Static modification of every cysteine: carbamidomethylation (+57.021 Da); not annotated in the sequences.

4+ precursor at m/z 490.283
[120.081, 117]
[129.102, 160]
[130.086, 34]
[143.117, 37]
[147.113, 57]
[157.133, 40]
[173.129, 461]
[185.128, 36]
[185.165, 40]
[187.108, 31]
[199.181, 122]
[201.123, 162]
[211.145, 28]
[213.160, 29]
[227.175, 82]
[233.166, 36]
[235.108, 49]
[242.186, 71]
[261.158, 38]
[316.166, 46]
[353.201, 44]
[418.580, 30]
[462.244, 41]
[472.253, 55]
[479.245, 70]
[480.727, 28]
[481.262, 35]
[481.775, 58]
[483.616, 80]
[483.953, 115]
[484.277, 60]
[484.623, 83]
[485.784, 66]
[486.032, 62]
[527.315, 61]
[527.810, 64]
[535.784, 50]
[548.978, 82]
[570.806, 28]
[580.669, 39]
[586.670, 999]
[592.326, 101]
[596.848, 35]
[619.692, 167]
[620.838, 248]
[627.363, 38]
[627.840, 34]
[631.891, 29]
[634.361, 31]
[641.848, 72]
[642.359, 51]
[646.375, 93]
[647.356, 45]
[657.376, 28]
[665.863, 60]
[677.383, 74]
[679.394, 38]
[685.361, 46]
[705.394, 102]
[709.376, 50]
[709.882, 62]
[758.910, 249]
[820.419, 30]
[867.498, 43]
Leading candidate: TVLKVSFLLHDPSNFLK
Chance of being right: 0.99
Modifications: none; Formula: C93H148N22O24; Theoretical neutral mass: 1957.1037 Da; Explained intensity: 67%; Measured neutral mass: 1957.103 Da
What each peak is:
[120.081, 117] = Imm-F
[129.102, 160] = y1-H2O
[130.086, 34] = y1-NH3
[143.117, 37] = n/a
[147.113, 57] = y1
[157.133, 40] = n/a
[173.129, 461] = a2
[185.128, 36] = n/a
[185.165, 40] = VL-CO internal
[187.108, 31] = VS internal
[199.181, 122] = LL-CO internal
[201.123, 162] = b2
[211.145, 28] = n/a
[213.160, 29] = VL internal
[227.175, 82] = LL internal
[233.166, 36] = n/a
[235.108, 49] = SF internal
[242.186, 71] = y2-H2O
[261.158, 38] = y4++
[316.166, 46] = n/a
[353.201, 44] = y6++
[418.580, 30] = b11+++
[462.244, 41] = n/a
[472.253, 55] = n/a
[479.245, 70] = y8++
[480.727, 28] = n/a
[481.262, 35] = n/a
[481.775, 58] = n/a
[483.616, 80] = n/a
[483.953, 115] = n/a
[484.277, 60] = n/a
[484.623, 83] = n/a
[485.784, 66] = precursor-H2O++++
[486.032, 62] = precursor-NH3++++
[527.315, 61] = n/a
[527.810, 64] = n/a
[535.784, 50] = y9++
[548.978, 82] = y14+++
[570.806, 28] = n/a
[580.669, 39] = n/a
[586.670, 999] = y15+++
[592.326, 101] = y10++
[596.848, 35] = n/a
[619.692, 167] = y16+++
[620.838, 248] = n/a
[627.363, 38] = b11++
[627.840, 34] = n/a
[631.891, 29] = n/a
[634.361, 31] = n/a
[641.848, 72] = n/a
[642.359, 51] = n/a
[646.375, 93] = n/a
[647.356, 45] = n/a
[657.376, 28] = n/a
[665.863, 60] = y11++
[677.383, 74] = n/a
[679.394, 38] = n/a
[685.361, 46] = n/a
[705.394, 102] = y6
[709.376, 50] = y12++
[709.882, 62] = y12++ M+1
[758.910, 249] = y13++
[820.419, 30] = y7
[867.498, 43] = n/a

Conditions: Fragmented by HCD. Sample: chemically synthesised peptides.